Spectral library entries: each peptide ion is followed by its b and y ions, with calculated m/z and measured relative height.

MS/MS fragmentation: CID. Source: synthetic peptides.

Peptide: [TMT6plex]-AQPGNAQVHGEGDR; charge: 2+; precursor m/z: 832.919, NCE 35
301.207 20 b1
347.167 8 y3
385.183 1 y7^2
429.266 53 b2
476.210 3 y4
526.319 1 b3
533.231 17 y5
541.752 2 y10^2
566.807 6 b9^2
570.263 1 y11^2
583.340 1 b4
595.317 3 b10^2
618.789 3 y12^2
659.839 10 b11^2
670.290 24 y6
682.819 2 y13^2
688.349 4 b12^2
697.383 12 b5
745.863 16 b13^2
768.420 20 b6
769.359 19 y7
896.479 17 b7
897.417 14 y8
968.454 12 y9
995.547 26 b8
1082.497 4 y10
1132.606 14 b9
1139.519 7 y11
1189.628 3 b10
1236.572 100 y12
1318.670 14 b11
1364.630 9 y13
1375.692 1 b12
1490.719 35 b13

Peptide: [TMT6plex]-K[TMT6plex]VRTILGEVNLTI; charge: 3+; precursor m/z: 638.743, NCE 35
233.150 5 y2
460.277 1 y4
528.868 4 b5^2
559.345 3 y5
585.410 3 b6^2
587.428 1 b1
613.921 2 b7^2
678.442 11 b8^2
727.977 23 b9^2
784.998 97 b10^2
841.540 100 b11^2
842.598 14 b3
892.064 18 b12^2

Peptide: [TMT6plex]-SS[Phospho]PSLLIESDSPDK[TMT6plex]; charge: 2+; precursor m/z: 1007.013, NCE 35
317.202 2 b1
376.276 52 y1
484.201 16 b2
491.303 5 y2
560.290 5 y8^2
588.355 18 y3
616.832 1 y9^2
668.285 2 b4
675.387 100 y4
765.417 2 y12^2
781.369 4 b5
790.414 7 y5
877.446 25 y6
894.453 22 b6
1119.573 23 y8
1136.580 16 b8
1223.612 5 b9
1232.657 31 y9
1338.639 46 b10
1345.741 10 y10
1425.671 3 b11
1432.773 2 y11
1522.724 4 b12
1529.826 76 y12
1637.751 18 b13

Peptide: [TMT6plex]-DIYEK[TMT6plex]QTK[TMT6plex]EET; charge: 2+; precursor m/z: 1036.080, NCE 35
345.197 11 b1
378.151 3 y3
418.732 1 y5^2
458.281 2 b2
482.761 4 y6^2
554.326 3 b5^2
621.345 3 b3
661.390 5 y7^2
668.879 3 b7^2
725.911 2 y8^2
735.409 6 y4
750.387 6 b4
807.443 1 y9^2
836.456 9 y5
847.508 13 b8^2
863.985 19 y10^2
912.030 42 b9^2
964.515 6 y6
976.551 100 b10^2
1107.645 3 b5
1235.704 3 b6
1321.773 7 y7
1450.815 2 y8
1613.879 2 y9
1726.963 8 y10

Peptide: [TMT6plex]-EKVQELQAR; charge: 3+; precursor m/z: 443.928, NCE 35
175.119 25 y1
187.611 10 y3^2
244.158 5 b2^2
246.156 16 y2
293.692 6 b3^2
308.674 7 y5^2
357.721 42 b4^2
359.213 18 b1
372.704 33 y6^2
374.215 44 y3
422.238 100 y7^2
478.784 13 b6^2
486.285 6 y8^2
487.308 70 b2
542.814 10 b7^2
578.332 12 b8^2
586.376 33 b3
616.341 64 y5
714.435 3 b4
744.400 11 y6
843.477 2 b5

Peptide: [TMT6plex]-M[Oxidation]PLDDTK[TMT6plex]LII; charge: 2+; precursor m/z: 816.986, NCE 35
377.206 32 b1
523.818 5 y7^2
587.342 4 b3
628.887 6 y9^2
638.355 74 b7^2
694.897 66 b8^2
702.369 37 b4
715.528 8 y4
751.439 100 b9^2
817.396 2 b5
918.444 2 b6
931.603 78 y6
1046.630 9 y7
1159.714 2 y8
1256.766 99 y9

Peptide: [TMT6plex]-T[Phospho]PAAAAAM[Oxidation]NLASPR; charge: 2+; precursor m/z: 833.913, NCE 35
272.172 2 y2
359.204 4 y3
411.184 41 b1
430.241 1 y4
473.742 7 y9^2
508.237 1 b2
543.325 2 y5
544.779 2 y11^2
579.274 6 b3
580.298 3 y12^2
628.824 7 y13^2
650.311 6 b4
657.368 3 y6
721.348 7 b5
792.385 13 b6
804.403 7 y7
863.423 2 b7
875.440 7 y8
946.477 4 y9
1017.515 8 y10
1088.552 6 y11
1124.501 2 b9
1159.589 10 y12
1237.585 1 b10
1256.642 100 y13
1308.622 4 b11
1395.654 3 b12
1492.707 1 b13

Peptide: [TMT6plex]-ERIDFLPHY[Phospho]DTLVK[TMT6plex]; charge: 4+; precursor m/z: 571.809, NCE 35
188.642 1 y1^2
238.176 2 y2^2
258.161 1 b2^2
294.718 1 y3^2
314.703 2 b3^2
345.242 1 y4^2
359.213 5 b1
372.216 34 b4^2
376.276 100 y1
402.755 2 y5^2
413.235 6 b8^3
445.750 6 b5^2
465.581 1 y9^3
475.344 92 y2
494.244 27 b9^3
502.292 17 b6^2
514.604 3 y10^3
515.314 9 b2
524.270 5 y6^2
532.587 34 b10^3
550.819 14 b7^2
552.946 21 y11^3
566.269 5 b11^3
588.428 26 y3
590.641 3 y12^3
592.799 4 y7^2
603.964 25 b12^3
619.348 18 b8^2
628.398 10 b3
636.987 14 b13^3
641.326 7 y8^2
642.674 4 y13^3
689.476 12 y4
697.868 1 y9^2
740.863 1 b9^2
743.425 3 b4
771.402 11 y10^2
798.376 7 b10^2
804.503 5 y5
828.915 1 y11^2
848.900 23 b11^2
885.457 1 y12^2
905.442 15 b12^2
1003.577 2 b6
1047.532 2 y6

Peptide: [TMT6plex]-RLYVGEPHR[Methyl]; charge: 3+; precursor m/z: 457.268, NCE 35
189.135 37 y1
193.639 4 b1^2
212.127 5 y3^2
250.181 2 b2^2
326.194 3 y2
331.713 7 b3^2
354.693 2 y6^2
381.247 6 b4^2
386.271 5 b1
409.758 15 b5^2
423.246 51 y3
436.225 39 y7^2
474.279 100 b6^2
492.767 1 y8^2
499.355 2 b2
522.806 36 b7^2
552.289 2 y4
591.335 99 b8^2
609.310 24 y5
662.419 1 b3
708.379 6 y6
761.487 2 b4
818.509 2 b5
871.442 2 y7
947.551 9 b6
1044.604 2 b7

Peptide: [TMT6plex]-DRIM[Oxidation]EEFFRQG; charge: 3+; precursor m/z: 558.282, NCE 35
345.197 50 b1
501.298 50 b2
583.789 100 b7^2
586.774 50 y9^2
654.336 100 y5
657.323 50 b8^2
664.824 50 y10^2
783.378 50 y6

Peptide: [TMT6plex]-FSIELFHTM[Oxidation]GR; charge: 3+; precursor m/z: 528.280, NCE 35
232.140 5 y2
309.145 32 y5^2
379.176 9 y3
382.679 18 y6^2
439.221 14 y7^2
464.271 9 b2
480.223 59 y4
552.308 32 b7^2
577.355 18 b3
602.832 18 b8^2
603.800 5 y10^2
617.282 59 y5
704.860 5 b10^2
706.397 100 b4
764.351 18 y6
819.481 77 b5
966.550 50 b6

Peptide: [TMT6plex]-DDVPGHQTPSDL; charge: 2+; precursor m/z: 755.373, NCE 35
247.129 1 y2
334.161 2 y3
345.197 14 b1
399.193 2 y7^2
427.704 1 y8^2
431.214 31 y4
460.224 36 b2
476.230 1 y9^2
489.746 16 b7^2
532.261 35 y5
540.270 35 b8^2
559.292 44 b3
583.278 2 y11^2
588.796 4 b9^2
632.312 3 b10^2
656.345 5 b4
660.320 10 y6
689.825 100 b11^2
713.367 12 b5
797.379 3 y7
850.426 24 b6
854.400 3 y8
951.453 29 y9
978.484 26 b7
1050.521 11 y10
1079.532 36 b8
1165.548 10 y11
1263.617 1 b10

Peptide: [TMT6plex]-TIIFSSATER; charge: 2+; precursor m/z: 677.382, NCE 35
304.162 4 y2
331.218 40 b1
399.193 1 y7^2
405.209 3 y3
444.302 59 b2
476.246 7 y4
557.386 82 b3
563.278 11 y5
650.310 35 y6
704.454 39 b4
791.486 31 b5
797.379 83 y7
878.518 21 b6
910.463 100 y8
949.556 24 b7
1023.547 77 y9
1050.603 19 b8
1179.646 34 b9

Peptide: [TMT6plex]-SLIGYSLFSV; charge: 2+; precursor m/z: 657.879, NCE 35
205.118 18 y2
317.202 25 b1
352.187 29 y3
430.286 64 b2
465.271 11 y4
543.370 54 b3
552.303 46 y5
600.392 96 b4
715.366 4 y6
763.455 71 b5
772.388 25 y7
850.487 25 b6
885.472 7 y8
963.571 100 b7
1110.640 57 b8